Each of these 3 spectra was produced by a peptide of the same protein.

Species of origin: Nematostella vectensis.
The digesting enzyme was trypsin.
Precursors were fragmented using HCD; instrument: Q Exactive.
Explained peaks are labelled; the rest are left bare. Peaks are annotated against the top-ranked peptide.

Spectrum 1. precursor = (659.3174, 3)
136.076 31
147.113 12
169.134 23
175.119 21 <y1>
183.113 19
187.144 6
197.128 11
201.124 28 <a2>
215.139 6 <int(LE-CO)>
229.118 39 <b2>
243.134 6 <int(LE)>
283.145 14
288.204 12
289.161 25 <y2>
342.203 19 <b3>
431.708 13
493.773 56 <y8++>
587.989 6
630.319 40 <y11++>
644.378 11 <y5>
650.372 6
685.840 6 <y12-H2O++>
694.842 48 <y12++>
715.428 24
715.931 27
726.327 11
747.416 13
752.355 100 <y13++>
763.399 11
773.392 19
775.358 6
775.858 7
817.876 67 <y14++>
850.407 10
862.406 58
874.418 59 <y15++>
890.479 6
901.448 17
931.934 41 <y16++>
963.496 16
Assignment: LDLMDEGTDARDILENR (prob. 99%)

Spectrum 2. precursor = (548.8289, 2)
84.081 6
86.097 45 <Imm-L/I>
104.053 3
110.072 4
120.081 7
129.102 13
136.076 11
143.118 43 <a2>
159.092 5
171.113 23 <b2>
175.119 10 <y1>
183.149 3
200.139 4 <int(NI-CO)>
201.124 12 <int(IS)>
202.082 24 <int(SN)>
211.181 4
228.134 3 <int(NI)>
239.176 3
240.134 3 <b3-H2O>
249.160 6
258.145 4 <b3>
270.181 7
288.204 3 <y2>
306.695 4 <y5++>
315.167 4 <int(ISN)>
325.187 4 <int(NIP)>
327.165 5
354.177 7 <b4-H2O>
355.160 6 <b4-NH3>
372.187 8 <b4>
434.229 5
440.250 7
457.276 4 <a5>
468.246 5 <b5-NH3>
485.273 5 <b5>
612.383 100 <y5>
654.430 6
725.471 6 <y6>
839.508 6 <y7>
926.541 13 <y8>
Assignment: GISNIPINLR (prob. 99%)

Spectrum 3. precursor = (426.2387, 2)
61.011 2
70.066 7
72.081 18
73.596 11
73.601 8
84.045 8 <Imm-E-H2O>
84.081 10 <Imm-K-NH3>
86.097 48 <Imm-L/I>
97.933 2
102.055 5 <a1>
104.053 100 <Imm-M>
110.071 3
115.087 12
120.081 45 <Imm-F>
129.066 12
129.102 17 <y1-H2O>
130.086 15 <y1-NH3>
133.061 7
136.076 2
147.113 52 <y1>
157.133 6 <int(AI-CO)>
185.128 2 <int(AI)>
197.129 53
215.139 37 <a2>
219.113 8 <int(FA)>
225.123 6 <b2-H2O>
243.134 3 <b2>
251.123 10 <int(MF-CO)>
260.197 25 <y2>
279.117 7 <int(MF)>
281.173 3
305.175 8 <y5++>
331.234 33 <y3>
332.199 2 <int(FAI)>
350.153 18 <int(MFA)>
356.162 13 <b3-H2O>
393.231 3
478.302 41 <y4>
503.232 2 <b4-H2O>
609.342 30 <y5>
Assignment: EIMFAIK (prob. 99%)

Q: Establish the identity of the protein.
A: dynamin GTPase (NEMVEDRAFT_v1g174867, A7SVT4).

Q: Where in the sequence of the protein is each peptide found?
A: GISNIPINLR (114-123), LDLMDEGTDARDILENR (207-223), EIMFAIK (387-393).

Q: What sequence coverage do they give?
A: Out of 498 residues, 34; that is 7%.